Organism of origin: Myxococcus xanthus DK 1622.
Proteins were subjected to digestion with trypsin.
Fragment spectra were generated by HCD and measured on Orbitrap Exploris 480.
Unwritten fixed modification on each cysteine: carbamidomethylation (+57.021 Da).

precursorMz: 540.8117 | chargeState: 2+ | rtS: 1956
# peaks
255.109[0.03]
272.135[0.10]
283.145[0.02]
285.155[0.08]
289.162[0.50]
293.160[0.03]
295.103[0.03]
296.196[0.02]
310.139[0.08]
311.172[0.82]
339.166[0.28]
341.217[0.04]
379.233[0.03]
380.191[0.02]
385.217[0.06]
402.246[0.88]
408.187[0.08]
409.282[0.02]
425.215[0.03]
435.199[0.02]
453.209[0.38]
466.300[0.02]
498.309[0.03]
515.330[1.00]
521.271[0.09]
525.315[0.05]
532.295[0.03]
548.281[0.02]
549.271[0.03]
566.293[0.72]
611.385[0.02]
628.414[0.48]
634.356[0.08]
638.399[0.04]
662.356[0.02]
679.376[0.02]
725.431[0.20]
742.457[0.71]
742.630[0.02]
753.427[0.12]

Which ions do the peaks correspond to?
y2+ +NR 289.162
y3+ +I 402.246
y4+ +L 515.330
y5+ +L 628.414
y6+ +N 742.457
b4+ 339.166
b5+ +N 453.209
b6+ +L 566.293
b7+ +L 679.376
y2-NH3+ 272.135
y3-NH3+ 385.217
y4-NH3+ 498.309
y5-NH3+ 611.385
y6-NH3+ 725.431
b5-H2O+ 435.199
b6-H2O+ 548.281
b6-NH3+ 549.271
b7-NH3+ 662.356
a4+ 311.172
a5+ 425.215
prec-NH3++ 532.295
internal GIN 285.155
internal INL 341.217

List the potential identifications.
[Gln->pyro-Glu]-QGGINLLINR (near certain, 99%)

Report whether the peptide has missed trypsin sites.
No missed cleavages.